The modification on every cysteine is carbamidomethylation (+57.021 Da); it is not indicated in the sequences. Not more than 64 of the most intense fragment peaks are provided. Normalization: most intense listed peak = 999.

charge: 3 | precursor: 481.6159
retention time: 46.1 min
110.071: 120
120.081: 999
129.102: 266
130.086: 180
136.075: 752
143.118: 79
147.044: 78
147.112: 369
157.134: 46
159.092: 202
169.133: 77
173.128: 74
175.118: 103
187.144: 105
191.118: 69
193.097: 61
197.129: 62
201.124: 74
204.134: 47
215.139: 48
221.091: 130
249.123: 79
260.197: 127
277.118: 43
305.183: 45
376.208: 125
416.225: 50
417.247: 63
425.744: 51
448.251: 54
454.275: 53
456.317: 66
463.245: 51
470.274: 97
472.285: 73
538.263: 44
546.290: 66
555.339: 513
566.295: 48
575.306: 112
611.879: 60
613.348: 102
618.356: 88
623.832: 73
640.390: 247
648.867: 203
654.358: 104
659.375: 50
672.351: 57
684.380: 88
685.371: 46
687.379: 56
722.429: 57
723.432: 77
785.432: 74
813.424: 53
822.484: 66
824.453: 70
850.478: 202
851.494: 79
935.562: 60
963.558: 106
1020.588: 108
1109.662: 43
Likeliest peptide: YGIPDRTALPVIK
Match confidence: very strong, 99%
Mods: none
Elemental formula: C67H111N17O18
Theoretical neutral mass: 1441.8293 Da
Precursor error: -2.4 ppm
Explained intensity: 40%
Cleavages seen: 6 of 12
Protein: VWFA and cache domain-containing protein 1 (Cachd1, Q6PDJ1)
Location: 422-434
Species: Mus musculus
Explained peaks: 129.102 = y1-H2O+, 130.086 = y1-NH3+, 136.075 = imm Y, 147.112 = y1+, 193.097 = a2+, 221.091 = b2+, 260.197 = y2+, 456.317 = y4+, 555.339 = y10++, 611.879 = y11++, 640.390 = y12++, 648.867 = b12++, 654.358 = internal PDRTAL, 1109.662 = y10+

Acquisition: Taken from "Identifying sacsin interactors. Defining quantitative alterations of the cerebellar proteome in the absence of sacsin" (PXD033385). Species listed for the study: Homo sapiens and Mus musculus. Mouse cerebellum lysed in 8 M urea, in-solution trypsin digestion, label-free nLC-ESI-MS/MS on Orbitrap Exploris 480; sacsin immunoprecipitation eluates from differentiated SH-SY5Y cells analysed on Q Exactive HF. Conditions of this sample: strain: C57BL/6; material: cerebellum; genotype: Sacs knockout; extract: whole tissue lysate (8 M urea); method: Orbitrap Exploris 480. Digestion of the proteins employed trypsin. Fragmented using HCD.